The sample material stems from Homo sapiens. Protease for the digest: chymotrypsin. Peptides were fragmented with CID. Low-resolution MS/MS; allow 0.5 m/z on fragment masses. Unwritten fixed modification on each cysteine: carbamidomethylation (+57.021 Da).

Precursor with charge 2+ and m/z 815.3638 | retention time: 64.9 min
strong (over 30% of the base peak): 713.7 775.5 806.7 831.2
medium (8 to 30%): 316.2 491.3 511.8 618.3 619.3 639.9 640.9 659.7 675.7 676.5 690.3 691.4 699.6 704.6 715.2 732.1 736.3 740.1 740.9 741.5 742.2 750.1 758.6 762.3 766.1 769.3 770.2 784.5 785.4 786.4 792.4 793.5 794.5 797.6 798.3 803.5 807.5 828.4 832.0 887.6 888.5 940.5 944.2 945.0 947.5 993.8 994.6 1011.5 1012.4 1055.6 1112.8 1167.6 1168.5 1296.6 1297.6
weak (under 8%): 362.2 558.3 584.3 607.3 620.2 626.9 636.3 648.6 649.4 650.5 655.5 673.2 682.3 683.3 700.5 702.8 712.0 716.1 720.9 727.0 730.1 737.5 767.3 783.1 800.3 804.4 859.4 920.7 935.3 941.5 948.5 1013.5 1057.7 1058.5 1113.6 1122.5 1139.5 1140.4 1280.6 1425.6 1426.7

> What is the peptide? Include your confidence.
[-17.0265]-QHLEQAEKGYEEW
Probability: 99%

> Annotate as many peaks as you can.
713.7 (b12^2), 806.7 (prec-H2O^2), 619.3 (b5), 1167.6 (b10), 690.3 (b6), 1296.6 (b11), 1168.5 (b10 M+1), 940.5 (y7), 1011.5 (y8), 316.2 (y2-H2O), 491.3 (b4), 947.5 (b8), 941.5 (y7 M+1), 620.2 (b5 M+1), 1426.7 (b12 M+1), 1425.6 (b12), 362.2 (b3), 1122.5 (y9-NH3), 673.2 (b6-NH3)

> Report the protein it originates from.
Alpha-actinin-4 (ACTN4, O43707), residues 388 to 400.

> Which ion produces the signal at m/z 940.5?
m/z 940.5 represents y7, namely the last 7 residues (EKGYEEW), charge 1+.